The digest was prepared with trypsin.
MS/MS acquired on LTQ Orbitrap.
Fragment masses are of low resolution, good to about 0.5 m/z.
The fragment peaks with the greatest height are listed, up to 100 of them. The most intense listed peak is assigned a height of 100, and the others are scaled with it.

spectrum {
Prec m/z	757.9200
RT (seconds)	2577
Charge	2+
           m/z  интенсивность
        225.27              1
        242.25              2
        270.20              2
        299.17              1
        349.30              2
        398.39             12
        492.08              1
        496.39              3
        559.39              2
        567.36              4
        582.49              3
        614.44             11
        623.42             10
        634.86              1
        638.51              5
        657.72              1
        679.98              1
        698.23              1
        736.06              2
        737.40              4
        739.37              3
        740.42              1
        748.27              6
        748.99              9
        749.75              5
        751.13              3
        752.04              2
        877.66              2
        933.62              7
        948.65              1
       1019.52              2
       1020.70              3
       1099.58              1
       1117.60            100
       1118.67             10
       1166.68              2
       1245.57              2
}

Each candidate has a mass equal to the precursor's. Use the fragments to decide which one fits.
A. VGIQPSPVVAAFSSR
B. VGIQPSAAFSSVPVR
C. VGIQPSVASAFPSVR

Answer: A

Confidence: 0.99
Ion assignments: y11 = 1117.60; b4 = 398.39; y12-H2O++ = 614.44; y11 iso1 = 1118.67; y12++ = 623.42; precursor-H2O++ = 748.99; y9 = 933.62; y6 = 638.51; y5 = 567.36; y7 = 737.40; y4 = 496.39; b6 = 582.49; y10 = 1020.70; y3 = 349.30; a3 = 242.25; b9 = 877.66; b3 = 270.20; b10 = 948.65